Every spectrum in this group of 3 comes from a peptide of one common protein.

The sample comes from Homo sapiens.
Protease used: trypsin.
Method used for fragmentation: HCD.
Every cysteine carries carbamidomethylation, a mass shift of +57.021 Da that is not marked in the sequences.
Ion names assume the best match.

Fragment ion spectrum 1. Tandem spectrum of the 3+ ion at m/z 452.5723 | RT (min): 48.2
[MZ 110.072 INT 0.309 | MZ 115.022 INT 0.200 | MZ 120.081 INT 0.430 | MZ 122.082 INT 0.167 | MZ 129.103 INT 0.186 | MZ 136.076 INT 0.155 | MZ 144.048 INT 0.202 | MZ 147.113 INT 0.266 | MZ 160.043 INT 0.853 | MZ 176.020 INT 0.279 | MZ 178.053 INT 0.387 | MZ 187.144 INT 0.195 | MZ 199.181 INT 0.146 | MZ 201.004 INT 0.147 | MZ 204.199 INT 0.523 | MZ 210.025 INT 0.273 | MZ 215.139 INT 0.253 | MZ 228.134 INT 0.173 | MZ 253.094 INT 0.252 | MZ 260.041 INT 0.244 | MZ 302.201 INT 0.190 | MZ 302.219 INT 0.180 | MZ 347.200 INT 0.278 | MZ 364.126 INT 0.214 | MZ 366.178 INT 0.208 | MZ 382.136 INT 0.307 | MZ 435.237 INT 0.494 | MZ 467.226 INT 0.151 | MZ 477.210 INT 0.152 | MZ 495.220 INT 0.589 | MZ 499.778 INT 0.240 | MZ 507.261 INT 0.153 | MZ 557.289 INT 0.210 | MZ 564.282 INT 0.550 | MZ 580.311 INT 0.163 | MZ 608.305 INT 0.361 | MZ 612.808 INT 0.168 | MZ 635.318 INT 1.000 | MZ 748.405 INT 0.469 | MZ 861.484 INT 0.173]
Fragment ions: 110.072 immonium H, 129.103 y1-H2O, 147.113 y1, 215.139 a2, 253.094 internal DH, 364.126 internal EDH-H2O, 366.178 internal DHL, 382.136 internal EDH, 467.226 a4, 477.210 b4-H2O, 495.220 b4, 499.778 y9++, 507.261 y4, 557.289 y10++, 564.282 y5, 580.311 a5, 608.305 b5, 612.808 y11-H2O++, 635.318 y6, 748.405 y7, 861.484 y8
Putative peptide: LEDHLLAGSCLK [very high, 99%]

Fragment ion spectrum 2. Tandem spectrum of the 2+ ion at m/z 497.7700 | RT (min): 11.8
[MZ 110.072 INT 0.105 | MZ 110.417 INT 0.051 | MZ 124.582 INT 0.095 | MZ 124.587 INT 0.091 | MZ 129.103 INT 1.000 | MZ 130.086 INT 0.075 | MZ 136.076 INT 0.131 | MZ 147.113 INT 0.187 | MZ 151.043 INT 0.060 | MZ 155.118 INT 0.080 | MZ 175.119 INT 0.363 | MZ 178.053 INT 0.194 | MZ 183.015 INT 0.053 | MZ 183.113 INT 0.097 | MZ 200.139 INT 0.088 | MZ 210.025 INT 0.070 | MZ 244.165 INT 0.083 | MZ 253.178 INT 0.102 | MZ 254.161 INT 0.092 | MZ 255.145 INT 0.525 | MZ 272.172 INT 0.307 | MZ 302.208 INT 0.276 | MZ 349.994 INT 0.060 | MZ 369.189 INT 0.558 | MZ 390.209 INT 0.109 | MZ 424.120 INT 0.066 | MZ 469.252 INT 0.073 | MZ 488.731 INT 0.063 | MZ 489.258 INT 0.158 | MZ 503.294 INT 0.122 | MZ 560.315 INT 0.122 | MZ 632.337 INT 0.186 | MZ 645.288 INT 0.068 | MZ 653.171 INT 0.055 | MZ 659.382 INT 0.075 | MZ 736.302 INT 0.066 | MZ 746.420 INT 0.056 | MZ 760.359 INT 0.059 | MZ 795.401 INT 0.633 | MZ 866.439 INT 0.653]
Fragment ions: 136.076 immonium Y, 175.119 y1, 183.113 b2-NH3, 200.139 b2, 390.209 y3, 489.258 parent-NH3++, 503.294 y4, 632.337 y5, 795.401 y6, 866.439 y7
Putative peptide: KAYELSQR [very high, 99%]

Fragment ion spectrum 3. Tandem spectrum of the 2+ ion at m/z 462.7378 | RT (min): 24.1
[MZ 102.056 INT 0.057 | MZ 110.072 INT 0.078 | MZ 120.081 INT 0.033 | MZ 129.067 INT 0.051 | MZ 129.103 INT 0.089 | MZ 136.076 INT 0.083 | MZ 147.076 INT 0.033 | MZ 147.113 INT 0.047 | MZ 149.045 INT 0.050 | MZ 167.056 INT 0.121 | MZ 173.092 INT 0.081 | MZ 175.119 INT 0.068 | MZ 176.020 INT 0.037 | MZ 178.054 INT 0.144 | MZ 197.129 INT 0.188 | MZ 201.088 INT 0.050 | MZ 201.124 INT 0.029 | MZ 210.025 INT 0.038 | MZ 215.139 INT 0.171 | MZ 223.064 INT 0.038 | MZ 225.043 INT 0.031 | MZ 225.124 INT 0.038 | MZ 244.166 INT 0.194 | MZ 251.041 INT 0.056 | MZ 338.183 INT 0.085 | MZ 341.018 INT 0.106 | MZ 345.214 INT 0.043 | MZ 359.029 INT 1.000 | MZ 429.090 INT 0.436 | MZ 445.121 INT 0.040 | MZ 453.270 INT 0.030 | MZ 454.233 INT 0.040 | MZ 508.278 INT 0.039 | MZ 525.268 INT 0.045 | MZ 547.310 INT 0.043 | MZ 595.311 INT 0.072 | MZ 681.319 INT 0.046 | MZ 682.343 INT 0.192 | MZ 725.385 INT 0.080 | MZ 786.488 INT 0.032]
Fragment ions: 102.056 a1, 129.103 y1-H2O, 136.076 immonium Y, 147.113 y1, 215.139 a2, 225.124 b2-H2O, 244.166 y2, 345.214 y3, 508.278 y4, 595.311 y5, 682.343 y6
Putative peptide: EISSYTPK [very high, 99%]

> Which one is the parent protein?
Probable helicase senataxin (SETX, Q7Z333).